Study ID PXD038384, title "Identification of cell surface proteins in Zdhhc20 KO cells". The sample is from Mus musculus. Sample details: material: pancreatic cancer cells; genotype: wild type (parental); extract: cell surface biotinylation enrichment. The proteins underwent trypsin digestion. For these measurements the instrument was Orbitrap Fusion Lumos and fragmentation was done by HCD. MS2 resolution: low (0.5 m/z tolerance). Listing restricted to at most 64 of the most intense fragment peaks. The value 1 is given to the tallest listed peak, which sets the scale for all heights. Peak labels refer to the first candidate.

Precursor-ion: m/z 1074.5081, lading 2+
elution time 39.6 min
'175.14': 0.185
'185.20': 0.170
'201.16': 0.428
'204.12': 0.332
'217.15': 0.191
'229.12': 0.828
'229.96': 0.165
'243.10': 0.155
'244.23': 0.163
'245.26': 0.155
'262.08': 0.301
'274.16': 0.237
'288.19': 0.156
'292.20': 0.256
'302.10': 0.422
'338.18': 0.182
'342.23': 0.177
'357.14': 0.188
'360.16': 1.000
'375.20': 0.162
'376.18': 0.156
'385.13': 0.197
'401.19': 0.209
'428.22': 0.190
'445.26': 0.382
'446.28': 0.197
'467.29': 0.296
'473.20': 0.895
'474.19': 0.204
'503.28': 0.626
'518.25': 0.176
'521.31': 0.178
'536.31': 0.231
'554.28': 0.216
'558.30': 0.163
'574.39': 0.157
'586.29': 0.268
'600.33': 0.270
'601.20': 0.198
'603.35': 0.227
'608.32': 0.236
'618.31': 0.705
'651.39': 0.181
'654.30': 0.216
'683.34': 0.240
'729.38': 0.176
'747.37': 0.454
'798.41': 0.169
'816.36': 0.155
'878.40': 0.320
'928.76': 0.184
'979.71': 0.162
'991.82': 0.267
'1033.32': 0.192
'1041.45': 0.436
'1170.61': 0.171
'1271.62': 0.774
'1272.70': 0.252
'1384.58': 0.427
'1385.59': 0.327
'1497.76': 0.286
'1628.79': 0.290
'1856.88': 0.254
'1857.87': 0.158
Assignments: 262.08 y2 +DK; 375.20 y3 +L; 446.28 y4 +A; 503.28 y5 +G; 618.31 y6 +N[Deamidated]; 747.37 y7 +E; 878.40 y8 +M; 1041.45 y9 +Y; 521.31 y9++; 1170.61 y10 +E; 1271.62 y11 +T; 1384.58 y12 +I; 1497.76 y13 +I; 1628.79 y14 +M; 1856.88 y16 +PM; 292.20 b2 +YK; 651.39 b5 +PMM; 554.28 b9++; 244.23 y2-H2O; 357.14 y3-H2O; 428.22 y4-H2O; 600.33 y6-H2O; 729.38 y7-H2O; 274.16 b2-H2O; 1272.70 y11 M+1; 1385.59 y12 M+1; 1857.87 y16 M+1
Call: YKPMMIITEYMEN[Deamidated]GALDK
Estimated probability: 0.99
PTMs: deamidation on N13
Calculated mass: 2146.9989 Da
Precursor mass error: +1.3 ppm
Explained intensity: 45%
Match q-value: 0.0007
Source protein: Ephrin type-A receptor 2 (Epha2, Q03145)
Protein positions: 686-703
Organism: Mus musculus
Observed mass: 2147.002 Da
Residues the ladder does not order: Y1-K2, P3-M4, D17-K18